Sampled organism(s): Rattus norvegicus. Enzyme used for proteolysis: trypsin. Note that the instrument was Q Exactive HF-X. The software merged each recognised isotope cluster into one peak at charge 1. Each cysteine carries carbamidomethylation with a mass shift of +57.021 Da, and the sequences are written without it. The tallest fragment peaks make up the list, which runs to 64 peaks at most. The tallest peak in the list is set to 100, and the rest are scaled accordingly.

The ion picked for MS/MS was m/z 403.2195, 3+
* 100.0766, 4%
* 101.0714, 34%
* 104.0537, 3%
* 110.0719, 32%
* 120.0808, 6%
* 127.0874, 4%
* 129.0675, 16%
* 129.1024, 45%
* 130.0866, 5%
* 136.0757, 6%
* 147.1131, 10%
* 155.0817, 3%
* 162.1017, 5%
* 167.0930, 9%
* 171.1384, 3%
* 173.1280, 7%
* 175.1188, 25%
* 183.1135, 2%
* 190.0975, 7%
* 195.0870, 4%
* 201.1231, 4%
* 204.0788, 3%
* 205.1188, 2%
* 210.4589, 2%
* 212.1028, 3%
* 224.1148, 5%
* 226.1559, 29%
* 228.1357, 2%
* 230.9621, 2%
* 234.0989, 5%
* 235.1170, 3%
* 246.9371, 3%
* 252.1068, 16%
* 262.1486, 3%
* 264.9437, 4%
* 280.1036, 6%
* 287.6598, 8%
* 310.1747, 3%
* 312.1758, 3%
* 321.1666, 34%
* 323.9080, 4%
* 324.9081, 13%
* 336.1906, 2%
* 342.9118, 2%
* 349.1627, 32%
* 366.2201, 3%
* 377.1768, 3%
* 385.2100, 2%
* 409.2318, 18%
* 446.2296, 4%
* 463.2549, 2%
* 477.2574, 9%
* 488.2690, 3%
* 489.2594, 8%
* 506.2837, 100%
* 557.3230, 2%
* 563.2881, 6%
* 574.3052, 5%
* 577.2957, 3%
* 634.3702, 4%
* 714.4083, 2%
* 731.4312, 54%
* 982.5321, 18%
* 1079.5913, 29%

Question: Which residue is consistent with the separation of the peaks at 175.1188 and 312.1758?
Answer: The observed gap, 137.0570, agrees with the residue mass of histidine (H), 137.0589.

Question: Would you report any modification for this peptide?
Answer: Modifications to report: none.

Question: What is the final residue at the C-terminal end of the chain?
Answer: Residue: arginine (R).

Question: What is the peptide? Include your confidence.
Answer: GAPGGHPKPPHR
Estimated probability: 0.99

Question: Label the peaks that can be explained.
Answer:
m/z 506.2837: y(4)
m/z 731.4312: y(6)
m/z 101.0714: a(2)
m/z 349.1627: internal PGGH
m/z 110.0719: imm(H)
m/z 1079.5913: y(10)
m/z 226.1559: internal PK
m/z 175.1188: y(1)
m/z 409.2318: y(3)
m/z 982.5321: y(9)
m/z 129.0675: b(2)
m/z 252.1068: internal GGH
m/z 167.0930: internal GH-CO
m/z 489.2594: y(4)-NH3
m/z 574.3052: internal PGGHPK
m/z 195.0870: internal GH
m/z 634.3702: y(5)
m/z 127.0874: internal PG-CO
m/z 366.2201: y(6)++
m/z 488.2690: y(4)-H2O
m/z 212.1028: internal PGG
m/z 235.1170: internal HP
m/z 312.1758: y(2)
m/z 155.0817: internal PG
m/z 714.4083: y(6)-NH3
m/z 205.1188: y(3)++
m/z 557.3230: internal PKPPH
m/z 463.2549: y(8)++

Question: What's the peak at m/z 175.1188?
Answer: It is y(1) at m/z 175.1188: the last residue (R), charge 1+.

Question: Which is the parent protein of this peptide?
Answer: Splicing factor proline and glutamine rich (Sfpq, A0ABZ3NND6), residues 238 to 249.

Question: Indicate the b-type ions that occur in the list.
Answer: b2.